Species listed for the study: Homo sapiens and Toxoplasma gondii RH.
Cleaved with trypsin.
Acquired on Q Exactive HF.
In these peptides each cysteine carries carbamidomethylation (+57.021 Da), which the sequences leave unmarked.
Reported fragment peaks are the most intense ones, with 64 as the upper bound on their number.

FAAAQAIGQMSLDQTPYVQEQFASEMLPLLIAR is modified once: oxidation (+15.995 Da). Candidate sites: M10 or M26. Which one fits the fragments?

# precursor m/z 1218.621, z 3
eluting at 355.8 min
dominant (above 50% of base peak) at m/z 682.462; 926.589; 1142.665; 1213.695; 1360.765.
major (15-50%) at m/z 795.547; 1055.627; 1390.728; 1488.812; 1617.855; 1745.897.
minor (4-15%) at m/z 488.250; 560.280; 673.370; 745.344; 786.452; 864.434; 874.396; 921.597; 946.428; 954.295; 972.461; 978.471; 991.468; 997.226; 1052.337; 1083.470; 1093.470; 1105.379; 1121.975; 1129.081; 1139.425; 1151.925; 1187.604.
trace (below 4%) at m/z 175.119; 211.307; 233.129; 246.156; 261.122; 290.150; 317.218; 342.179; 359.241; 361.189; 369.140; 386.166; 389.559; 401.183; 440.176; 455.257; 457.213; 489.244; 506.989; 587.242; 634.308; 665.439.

y10 at 1142.665, y11 at 1213.695 and y12 at 1360.765 will fit M10 but will not fit M26. FAAAQAIGQM[Oxidation]SLDQTPYVQEQFASEMLPLLIAR, modified at M10.

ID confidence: very high, 99%
Marked peaks: 175.119 -> y1 | 233.129 -> int PY-CO | 246.156 -> y2 | 261.122 -> int PY | 290.150 -> b3 | 342.179 -> int AAAQ | 359.241 -> y3 | 361.189 -> b4 | 386.166 -> int QEQ | 488.250 -> int PYVQ | 489.244 -> b5 | 560.280 -> b6 | 665.439 -> y6-NH3 | 673.370 -> b7 | 682.462 -> y6 | 795.547 -> y7 | 926.589 -> y8 | 1055.627 -> y9 | 1142.665 -> y10 | 1187.604 -> b12-H2O | 1213.695 -> y11 | 1360.765 -> y12 | 1488.812 -> y13 | 1617.855 -> y14 | 1745.897 -> y15